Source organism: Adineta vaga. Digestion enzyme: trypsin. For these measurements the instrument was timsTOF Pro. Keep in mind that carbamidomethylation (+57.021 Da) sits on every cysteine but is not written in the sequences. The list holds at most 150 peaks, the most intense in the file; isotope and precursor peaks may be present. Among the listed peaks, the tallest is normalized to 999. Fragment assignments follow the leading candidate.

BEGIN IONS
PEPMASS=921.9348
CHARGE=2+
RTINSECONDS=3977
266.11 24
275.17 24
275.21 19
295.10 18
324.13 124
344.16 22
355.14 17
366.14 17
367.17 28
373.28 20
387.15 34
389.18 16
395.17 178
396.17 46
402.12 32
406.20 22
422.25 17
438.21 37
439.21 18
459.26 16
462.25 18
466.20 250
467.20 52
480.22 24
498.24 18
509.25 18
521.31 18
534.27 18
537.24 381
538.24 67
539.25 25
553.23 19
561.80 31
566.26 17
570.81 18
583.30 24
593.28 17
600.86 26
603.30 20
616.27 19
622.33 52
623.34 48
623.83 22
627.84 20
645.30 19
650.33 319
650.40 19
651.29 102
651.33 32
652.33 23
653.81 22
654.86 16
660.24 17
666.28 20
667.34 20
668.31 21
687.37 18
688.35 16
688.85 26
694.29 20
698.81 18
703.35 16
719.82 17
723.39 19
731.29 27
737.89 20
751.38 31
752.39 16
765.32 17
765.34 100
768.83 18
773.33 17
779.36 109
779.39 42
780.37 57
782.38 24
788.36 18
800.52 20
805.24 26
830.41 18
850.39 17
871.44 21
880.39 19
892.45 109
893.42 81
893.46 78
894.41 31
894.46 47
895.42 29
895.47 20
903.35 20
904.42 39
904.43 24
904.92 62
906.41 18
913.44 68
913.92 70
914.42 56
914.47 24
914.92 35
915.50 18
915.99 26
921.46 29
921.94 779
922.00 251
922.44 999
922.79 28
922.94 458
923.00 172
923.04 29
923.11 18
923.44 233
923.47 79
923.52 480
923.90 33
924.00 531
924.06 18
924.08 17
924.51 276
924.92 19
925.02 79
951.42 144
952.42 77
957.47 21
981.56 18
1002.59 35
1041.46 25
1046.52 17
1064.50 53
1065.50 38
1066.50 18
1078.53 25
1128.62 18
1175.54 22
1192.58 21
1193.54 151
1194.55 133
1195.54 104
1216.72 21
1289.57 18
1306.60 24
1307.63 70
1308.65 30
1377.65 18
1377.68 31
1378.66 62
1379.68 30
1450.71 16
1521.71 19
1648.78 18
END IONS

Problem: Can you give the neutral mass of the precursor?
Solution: Evaluating 2 × (m/z − 1.00728) gives 1841.855 Da.

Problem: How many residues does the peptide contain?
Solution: Length: 16 residues.

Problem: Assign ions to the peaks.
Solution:
| m/z | ion |
|---|---|
| 275.17 | y2 +QK |
| 651.29 | y5 +NMM |
| 765.34 | y6 +N |
| 951.42 | y7 +W |
| 1064.50 | y8 +L |
| 1193.54 | y9 +E |
| 1377.68 | y11 +AI |
| 1648.78 | y14 +EAA |
| 893.42 | y15^2 +H |
| 324.13 | b3 +GHE |
| 395.17 | b4 +A |
| 466.20 | b5 +A |
| 537.24 | b6 +A |
| 650.33 | b7 +I |
| 779.36 | b8 +E |
| 892.45 | b9 +L |
| 1078.53 | b10 +W |
| 1192.58 | b11 +N |
| 1306.60 | b12 +N |
| 653.81 | b12^2 |
| 389.18 | y3-NH3 |
| 751.38 | y13-H2O^2 |
| 1175.54 | b11-NH3 |
| 1289.57 | b12-NH3 |
| 645.30 | b12-NH3^2 |
| 367.17 | a4 |
| 438.21 | a5 |
| 509.25 | a6 |
| 622.33 | a7 |
| 913.44 | prec-NH3^2 |
| 921.94 | prec^2 |
| 396.17 | b4 13C |
| 439.21 | a5 13C |
| 467.20 | b5 13C |
| 538.24 | b6 13C |
| 539.25 | b6 13C2 |
| 651.33 | b7 13C |
| 652.33 | b7 13C2 |
| 780.37 | b8 13C |
| 922.44 | prec^2 13C |
| 952.42 | y7 13C |
| 1065.50 | y8 13C |
| 1066.50 | y8 13C2 |
| 1194.55 | y9 13C |
| 1195.54 | y9 13C2 |

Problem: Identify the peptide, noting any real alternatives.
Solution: GHEAAAIELWNNMMQK
Probability: 99%

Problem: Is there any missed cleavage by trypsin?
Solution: No.